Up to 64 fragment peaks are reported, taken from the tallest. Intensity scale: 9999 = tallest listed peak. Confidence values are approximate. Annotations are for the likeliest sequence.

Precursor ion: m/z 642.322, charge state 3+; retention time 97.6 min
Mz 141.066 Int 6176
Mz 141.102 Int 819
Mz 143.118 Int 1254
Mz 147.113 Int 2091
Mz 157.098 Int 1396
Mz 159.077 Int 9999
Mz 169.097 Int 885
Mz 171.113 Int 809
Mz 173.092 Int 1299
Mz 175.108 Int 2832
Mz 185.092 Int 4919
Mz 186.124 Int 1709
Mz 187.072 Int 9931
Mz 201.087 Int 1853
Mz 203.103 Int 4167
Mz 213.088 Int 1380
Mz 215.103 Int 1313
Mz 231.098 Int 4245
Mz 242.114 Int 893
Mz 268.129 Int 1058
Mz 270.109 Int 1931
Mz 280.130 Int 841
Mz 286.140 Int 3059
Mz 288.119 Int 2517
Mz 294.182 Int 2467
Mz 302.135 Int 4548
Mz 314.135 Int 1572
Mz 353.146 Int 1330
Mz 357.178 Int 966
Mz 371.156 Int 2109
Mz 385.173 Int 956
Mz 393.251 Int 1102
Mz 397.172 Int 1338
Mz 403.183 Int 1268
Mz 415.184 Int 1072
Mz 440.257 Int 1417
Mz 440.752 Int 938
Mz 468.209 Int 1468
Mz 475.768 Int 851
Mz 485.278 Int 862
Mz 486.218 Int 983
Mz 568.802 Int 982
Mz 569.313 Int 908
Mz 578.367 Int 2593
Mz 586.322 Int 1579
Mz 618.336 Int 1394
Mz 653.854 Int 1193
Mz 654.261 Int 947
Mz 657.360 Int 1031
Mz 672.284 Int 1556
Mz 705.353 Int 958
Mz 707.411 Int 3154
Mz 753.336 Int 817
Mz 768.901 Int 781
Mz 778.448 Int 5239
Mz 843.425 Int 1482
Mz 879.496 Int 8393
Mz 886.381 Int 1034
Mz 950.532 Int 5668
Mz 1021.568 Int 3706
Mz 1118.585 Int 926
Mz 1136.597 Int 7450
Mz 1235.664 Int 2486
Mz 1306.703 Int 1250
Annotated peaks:
  147.11 y1 +K
  294.18 y2 +F
  393.25 y3 +V
  578.37 y4 +K[Carbamidomethyl]
  707.41 y5 +E
  778.45 y6 +A
  879.50 y7 +T
  950.53 y8 +A
  475.77 y8^2+
  1021.57 y9 +A
  1136.60 y10 +D
  568.80 y10^2+
  1235.66 y11 +V
  618.34 y11^2+
  1306.70 y12 +A
  653.85 y12^2+
  768.90 y14^2+ +TE
  187.07 b2 +GE
  288.12 b3 +T
  1118.59 y10-H2O
  270.11 b3-H2O
  371.16 b4-H2O
  672.28 b7-H2O
  886.38 b9-H2O
  159.08 a2
  143.12 internal AV-CO
  171.11 internal AV
  173.09 internal AT
  175.11 internal TT-CO
  185.09 internal TT-H2O
  201.09 internal EA
  203.10 internal TT
  213.09 internal ET-H2O
  215.10 internal VD
  231.10 internal ET
  286.14 internal AVD
  302.14 internal TEA
  357.18 internal AVDA
  403.18 internal TTEA
  415.18 internal EAVD
Top hit: GETTTEAVDAATAEK[Carbamidomethyl]VFK, 90%
Theoretical neutral mass: 1923.9426 Da; Intensity explained: 78%; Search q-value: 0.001; Protein's organism: Streptococcus sp.; Observed mass: 1923.944 Da; Stretches of unproven order: G1-E2, T5-E6

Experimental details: The enzyme used for digestion was trypsin. Fragment spectra were generated by HCD and measured on Q Exactive HF.